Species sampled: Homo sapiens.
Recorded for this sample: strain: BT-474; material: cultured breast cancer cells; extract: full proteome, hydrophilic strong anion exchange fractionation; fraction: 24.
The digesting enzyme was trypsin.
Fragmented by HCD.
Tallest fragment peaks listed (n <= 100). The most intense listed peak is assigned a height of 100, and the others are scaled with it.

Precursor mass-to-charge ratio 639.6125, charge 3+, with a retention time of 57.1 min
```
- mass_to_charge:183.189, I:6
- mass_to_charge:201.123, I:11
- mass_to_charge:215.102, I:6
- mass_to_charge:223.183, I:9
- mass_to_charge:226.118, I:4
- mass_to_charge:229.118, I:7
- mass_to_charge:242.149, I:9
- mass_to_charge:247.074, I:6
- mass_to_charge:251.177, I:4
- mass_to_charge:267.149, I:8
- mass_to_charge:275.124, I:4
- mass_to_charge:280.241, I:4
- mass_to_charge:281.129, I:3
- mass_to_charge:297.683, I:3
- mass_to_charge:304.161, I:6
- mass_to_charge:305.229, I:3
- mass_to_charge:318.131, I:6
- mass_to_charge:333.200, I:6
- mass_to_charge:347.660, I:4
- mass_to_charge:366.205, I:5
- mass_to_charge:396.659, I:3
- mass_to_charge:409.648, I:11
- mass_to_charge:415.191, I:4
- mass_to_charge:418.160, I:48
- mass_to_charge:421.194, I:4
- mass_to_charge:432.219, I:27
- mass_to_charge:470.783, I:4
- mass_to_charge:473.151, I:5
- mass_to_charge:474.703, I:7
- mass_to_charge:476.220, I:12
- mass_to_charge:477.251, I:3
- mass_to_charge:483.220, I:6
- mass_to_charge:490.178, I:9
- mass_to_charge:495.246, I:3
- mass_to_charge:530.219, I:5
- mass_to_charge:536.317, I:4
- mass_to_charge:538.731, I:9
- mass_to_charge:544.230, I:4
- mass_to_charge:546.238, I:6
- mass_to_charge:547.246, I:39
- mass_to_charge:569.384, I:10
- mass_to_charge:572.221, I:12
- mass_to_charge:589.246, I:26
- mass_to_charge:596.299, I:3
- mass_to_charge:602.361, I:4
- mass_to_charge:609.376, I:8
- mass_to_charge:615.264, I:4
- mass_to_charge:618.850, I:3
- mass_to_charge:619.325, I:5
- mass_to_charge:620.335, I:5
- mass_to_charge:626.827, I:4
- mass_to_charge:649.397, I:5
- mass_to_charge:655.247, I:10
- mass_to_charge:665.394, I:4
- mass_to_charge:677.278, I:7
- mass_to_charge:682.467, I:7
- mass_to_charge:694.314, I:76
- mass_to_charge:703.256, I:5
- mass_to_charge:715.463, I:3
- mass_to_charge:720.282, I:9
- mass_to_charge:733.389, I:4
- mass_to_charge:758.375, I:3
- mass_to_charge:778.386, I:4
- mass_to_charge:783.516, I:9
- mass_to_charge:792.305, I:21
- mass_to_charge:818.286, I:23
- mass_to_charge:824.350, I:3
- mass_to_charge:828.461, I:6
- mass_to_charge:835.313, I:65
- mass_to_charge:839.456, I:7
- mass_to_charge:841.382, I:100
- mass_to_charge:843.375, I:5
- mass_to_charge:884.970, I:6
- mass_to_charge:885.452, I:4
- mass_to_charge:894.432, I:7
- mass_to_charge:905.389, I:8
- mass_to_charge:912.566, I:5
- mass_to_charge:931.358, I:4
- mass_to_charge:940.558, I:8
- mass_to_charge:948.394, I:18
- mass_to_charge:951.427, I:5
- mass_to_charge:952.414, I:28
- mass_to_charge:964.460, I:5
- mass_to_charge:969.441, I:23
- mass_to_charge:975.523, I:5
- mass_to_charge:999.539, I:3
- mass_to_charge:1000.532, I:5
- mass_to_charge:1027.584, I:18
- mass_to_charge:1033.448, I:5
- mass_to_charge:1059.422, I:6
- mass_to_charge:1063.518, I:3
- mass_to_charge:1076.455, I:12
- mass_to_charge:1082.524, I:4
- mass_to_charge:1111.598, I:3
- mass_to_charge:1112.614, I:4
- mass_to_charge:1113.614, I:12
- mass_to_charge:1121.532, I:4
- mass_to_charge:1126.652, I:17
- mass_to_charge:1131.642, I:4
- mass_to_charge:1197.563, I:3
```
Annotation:
  841.38 y6
  694.31 y5
  835.31 b7
  418.16 b7++
  547.25 y4
  952.41 y7-NH3
  432.22 y3
  589.25 b5
  969.44 y7
  948.39 b8
  1076.46 b9
  476.22 y7-H2O++
  201.12 int(DL-CO)
  720.28 b6
  538.73 b9++
  242.15 int(LQ)
  490.18 b4
  229.12 int(DL)
  474.70 b8++
  318.13 b2
  304.16 y2
  215.10 int(DV)
  247.07 int(MD)
  1059.42 b9-NH3
  951.43 y7-H2O
  530.22 y4-NH3
  415.19 y3-NH3
  1082.52 y8
  421.19 y6++
  347.66 y5++
  824.35 y6-NH3
Best candidate: [Carbamyl]-HHGDVMDLQFFDQER
Confidence: high
Modified residues: carbamylation on the N-terminus
Theoretical neutral mass: 1915.8271 Da
Precursor error: -6.0 ppm
Organism: Homo sapiens
Measured neutral mass: 1915.816 Da
Residues the ladder does not order: H1-H2, G3-D4, E14-R15